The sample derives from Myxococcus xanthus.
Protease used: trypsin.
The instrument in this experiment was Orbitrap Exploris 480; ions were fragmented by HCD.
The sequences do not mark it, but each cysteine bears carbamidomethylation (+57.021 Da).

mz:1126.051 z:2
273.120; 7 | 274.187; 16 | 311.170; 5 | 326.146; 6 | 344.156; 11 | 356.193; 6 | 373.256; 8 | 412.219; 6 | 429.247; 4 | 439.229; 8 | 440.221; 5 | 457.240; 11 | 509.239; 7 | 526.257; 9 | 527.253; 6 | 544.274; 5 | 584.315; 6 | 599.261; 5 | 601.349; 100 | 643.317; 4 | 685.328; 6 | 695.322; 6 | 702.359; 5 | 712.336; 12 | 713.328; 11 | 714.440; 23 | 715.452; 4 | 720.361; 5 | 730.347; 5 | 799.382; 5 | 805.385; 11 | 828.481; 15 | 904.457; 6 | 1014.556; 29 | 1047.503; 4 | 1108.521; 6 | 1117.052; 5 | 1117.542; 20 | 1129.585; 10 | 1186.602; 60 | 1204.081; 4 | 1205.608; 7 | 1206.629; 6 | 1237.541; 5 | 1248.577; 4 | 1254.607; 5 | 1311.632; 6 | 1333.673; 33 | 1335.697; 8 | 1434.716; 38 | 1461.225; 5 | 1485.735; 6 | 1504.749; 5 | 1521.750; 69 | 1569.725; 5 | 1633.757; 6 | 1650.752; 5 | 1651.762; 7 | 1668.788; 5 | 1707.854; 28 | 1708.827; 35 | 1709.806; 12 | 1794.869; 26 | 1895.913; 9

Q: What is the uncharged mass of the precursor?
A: Neutral mass = 2 × (m/z − 1.00728) = 2250.087 Da.

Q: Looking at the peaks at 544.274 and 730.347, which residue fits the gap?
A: They sit 186.073 apart, and that matches tryptophan (W) (residue mass 186.079).

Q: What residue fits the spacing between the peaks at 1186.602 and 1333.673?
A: A gap of 147.071 fits phenylalanine (F), residue mass 147.068.

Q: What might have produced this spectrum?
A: LAGNTSWSTFGDWNLPMVVR (99%)

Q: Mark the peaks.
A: 273.120 internal GNT, 274.187 y2, 344.156 internal AGNT, 356.193 b4, 373.256 y3, 429.247 a5, 439.229 b5-H2O, 440.221 b5-NH3, 457.240 b5, 526.257 b6-H2O, 527.253 b6-NH3, 544.274 b6, 584.315 y5-NH3, 601.349 y5, 702.359 a7, 712.336 b7-H2O, 713.328 b7-NH3, 714.440 y6, 730.347 b7, 799.382 b8-H2O, 828.481 y7, 1014.556 y8, 1047.503 b10-H2O, 1117.052 prec-H2O²⁺, 1117.542 prec-NH3²⁺, 1129.585 y9, 1186.602 y10, 1237.541 b12, 1333.673 y11, 1434.716 y12, 1521.750 y13, 1650.752 b15, 1651.762 b15 iso1, 1707.854 y14, 1794.869 y15, 1895.913 y16